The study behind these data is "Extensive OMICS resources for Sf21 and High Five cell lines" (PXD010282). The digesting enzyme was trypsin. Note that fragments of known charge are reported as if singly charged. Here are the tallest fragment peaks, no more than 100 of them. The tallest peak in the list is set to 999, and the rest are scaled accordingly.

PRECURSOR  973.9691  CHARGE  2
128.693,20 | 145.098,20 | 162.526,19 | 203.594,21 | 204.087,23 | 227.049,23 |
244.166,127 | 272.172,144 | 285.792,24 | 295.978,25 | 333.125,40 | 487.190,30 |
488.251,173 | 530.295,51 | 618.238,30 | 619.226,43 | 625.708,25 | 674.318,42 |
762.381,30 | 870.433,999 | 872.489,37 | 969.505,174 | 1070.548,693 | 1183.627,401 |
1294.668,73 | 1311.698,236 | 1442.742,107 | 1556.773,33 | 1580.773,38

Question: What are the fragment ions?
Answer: y2 +PR = 272.17 | y4 +SE = 488.25 | y6 +AD = 674.32 | y8 +PV = 870.43 | y9 +V = 969.51 | y10 +T = 1070.55 | y11 +I = 1183.63 | y12 +Q = 1311.70 | y13 +M = 1442.74 | y14 +N = 1556.77 | y12-NH3 = 1294.67 | b5-H2O = 487.19 | b6-H2O = 618.24 | b6-NH3 = 619.23 | a2 = 145.10 | internal MSN = 333.13

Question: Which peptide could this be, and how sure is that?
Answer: TAMSNMQITVPVADSEPR
Chance of being right: 99%